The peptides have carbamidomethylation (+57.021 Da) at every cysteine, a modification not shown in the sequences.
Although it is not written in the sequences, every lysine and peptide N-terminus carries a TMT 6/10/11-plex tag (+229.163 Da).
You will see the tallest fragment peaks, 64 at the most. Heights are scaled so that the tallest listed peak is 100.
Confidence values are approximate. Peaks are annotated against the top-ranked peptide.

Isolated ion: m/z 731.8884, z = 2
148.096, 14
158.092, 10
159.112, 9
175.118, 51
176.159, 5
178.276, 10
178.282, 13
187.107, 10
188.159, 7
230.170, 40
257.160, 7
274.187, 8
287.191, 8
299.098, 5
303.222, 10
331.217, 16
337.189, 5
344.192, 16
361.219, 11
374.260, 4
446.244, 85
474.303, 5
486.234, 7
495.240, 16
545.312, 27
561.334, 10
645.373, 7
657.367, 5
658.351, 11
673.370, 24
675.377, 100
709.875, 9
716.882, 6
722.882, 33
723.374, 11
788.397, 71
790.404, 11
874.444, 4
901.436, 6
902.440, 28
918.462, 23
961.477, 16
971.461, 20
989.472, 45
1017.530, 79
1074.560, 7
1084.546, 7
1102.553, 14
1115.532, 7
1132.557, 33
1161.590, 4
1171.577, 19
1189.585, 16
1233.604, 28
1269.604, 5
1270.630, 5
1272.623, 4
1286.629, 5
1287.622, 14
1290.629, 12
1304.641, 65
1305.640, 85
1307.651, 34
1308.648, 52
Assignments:
158.092  y1-NH3
159.112  int SV-CO
175.118  y1
187.107  int SV
230.170  cleaved tag
257.160  y2-NH3
274.187  y2
303.222  a1
331.217  b1
344.192  y3-NH3
361.219  y3
446.244  b2
474.303  y4
545.312  b3
561.334  y5
645.373  a4
657.367  y6-H2O
658.351  y6-NH3
673.370  b4
675.377  y6
722.882  prec-H2O++
723.374  prec-NH3++
788.397  b5
790.404  y7
874.444  a6
901.436  y8-NH3
902.440  b6
918.462  y8
961.477  a7
971.461  b7-H2O
989.472  b7
1017.530  y9
1074.560  a8
1084.546  b8-H2O
1102.553  b8
1115.532  y10-NH3
1132.557  y10
1161.590  a9
1171.577  b9-H2O
1189.585  b9
Likeliest peptide: TDVQDNSISVR (confident, 99%)
Modifications: only the fixed ones
Chemical formula: C57[13C]4H104N17[15N]O23
Precursor neutral mass: 1461.762 Da
Termini: one end was not made by the enzyme

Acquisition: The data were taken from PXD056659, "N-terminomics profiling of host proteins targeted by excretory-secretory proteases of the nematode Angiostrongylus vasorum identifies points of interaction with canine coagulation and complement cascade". The study's record names Canis lupus familiaris and Angiostrongylus vasorum. Digestion of the proteins employed trypsin. Which instrument and fragmentation? Orbitrap Fusion Lumos and HCD.